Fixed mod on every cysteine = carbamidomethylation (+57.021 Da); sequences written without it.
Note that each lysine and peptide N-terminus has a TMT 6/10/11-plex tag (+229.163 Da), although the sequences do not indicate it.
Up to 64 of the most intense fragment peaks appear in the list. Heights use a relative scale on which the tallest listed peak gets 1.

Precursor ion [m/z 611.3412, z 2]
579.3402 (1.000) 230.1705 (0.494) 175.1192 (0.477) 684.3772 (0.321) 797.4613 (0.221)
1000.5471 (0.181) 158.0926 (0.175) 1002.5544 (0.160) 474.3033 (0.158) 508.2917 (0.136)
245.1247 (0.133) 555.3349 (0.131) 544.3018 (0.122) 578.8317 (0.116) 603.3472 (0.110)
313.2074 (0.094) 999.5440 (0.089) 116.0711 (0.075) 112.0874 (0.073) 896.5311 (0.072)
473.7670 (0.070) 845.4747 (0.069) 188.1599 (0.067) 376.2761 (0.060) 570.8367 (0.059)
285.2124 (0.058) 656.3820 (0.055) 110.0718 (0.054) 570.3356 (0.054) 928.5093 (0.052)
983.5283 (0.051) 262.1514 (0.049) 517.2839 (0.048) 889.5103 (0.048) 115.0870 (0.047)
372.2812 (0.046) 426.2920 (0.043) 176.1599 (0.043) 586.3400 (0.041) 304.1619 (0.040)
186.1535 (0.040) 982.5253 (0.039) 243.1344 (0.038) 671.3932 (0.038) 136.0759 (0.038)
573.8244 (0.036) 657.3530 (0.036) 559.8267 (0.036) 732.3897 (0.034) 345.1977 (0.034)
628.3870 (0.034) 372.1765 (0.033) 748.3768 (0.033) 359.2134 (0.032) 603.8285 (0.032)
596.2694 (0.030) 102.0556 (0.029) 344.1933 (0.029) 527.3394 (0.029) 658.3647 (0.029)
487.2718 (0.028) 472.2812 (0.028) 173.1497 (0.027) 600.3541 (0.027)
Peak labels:
y1: 175.1192
y2: 262.1514
y4: 474.3033
y5: 603.3472
y6: 732.3897
y7: 845.4747
b4: 748.3768
y1-NH3: 158.0926
y2-NH3: 245.1247
y3-NH3: 344.1933
b2-CH4SO: 426.2920
b2-H2O: 472.2812
b3-CH4SO: 555.3349
b4-CH4SO: 684.3772
b5-CH4SO: 797.4613
b6-CH4SO: 896.5311
p-CH4SO(2+): 579.3402
internal-LEE: 372.1765
imm(E): 102.0556
imm(R-NH3): 112.0874
intact tag: 230.1705
Sequence: M[+15.9949]LEELVSR
Confidence: confident
Also possible: -
Molecular formula: C49[13C]4H93N12[15N]O17S; Monoisotopic mass: 1220.6638 Da; Matched intensity: 60%; Backbone bonds with an ion: 6 of 7; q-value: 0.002; Protein match: TBC1 domain family member 22A (Tbc1d22a, Q8R5A6); Residues: 390-397; Taxon: Mus musculus; Order not shown by the fragments: L5-V6

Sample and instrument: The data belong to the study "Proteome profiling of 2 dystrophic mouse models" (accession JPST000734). The sample is from Mus musculus. The sample was digested using trypsin. Measured on Q Exactive (HCD).